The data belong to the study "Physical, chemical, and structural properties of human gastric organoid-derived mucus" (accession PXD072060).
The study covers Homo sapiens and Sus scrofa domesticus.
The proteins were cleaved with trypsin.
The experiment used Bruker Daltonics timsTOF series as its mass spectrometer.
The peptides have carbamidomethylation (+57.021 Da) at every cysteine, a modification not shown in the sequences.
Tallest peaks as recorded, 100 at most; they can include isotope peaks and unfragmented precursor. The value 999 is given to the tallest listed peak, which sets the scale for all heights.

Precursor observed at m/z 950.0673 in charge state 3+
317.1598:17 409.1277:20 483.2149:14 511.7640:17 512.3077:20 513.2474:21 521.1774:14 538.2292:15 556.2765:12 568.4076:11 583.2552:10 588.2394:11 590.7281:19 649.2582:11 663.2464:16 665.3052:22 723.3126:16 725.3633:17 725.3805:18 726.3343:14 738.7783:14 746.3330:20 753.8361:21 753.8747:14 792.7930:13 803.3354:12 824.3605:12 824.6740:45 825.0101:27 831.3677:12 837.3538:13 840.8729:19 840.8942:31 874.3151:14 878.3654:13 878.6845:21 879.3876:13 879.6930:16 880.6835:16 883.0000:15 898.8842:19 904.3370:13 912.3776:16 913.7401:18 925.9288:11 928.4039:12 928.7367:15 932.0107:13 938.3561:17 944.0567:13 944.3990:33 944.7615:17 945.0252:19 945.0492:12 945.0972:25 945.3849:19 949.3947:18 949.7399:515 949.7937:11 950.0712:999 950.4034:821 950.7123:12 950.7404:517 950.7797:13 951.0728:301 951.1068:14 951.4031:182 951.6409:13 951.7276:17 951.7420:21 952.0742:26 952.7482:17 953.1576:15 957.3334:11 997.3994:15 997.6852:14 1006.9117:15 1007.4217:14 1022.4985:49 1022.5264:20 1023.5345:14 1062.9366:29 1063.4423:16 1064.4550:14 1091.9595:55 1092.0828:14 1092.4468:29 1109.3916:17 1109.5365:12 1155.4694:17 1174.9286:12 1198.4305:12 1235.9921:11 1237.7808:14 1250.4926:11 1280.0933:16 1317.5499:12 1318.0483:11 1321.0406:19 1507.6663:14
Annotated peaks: 725.36: y6; 1022.50: y9; 1109.54: y10; 753.84: y13++; 1062.94: y19++; 1155.47: y21++; 538.23: b4; 723.31: b6; 837.35: b7; 997.40: b8; 831.37: y15-NH3++; 649.26: b5-NH3; 944.06: precursor-NH3+++; 944.40: precursor-NH3+++ 13C; 1063.44: y19++ 13C
Peptide matches:
1. LTYCQGNCGDTASM[+15.9949]YSPEANAVEHR as its M+1 isotope 90%
Molecular formula: C115H175N35O44S3 | Bonds covered: 8 of 24 | Taxon: Sus scrofa | Neutral mass: 2847.180 Da (M+1 peak) | Residues whose order the peaks leave open: L1-C4, Q5-G6, G9-A12, S13-Y15, P17-A19, N20-R25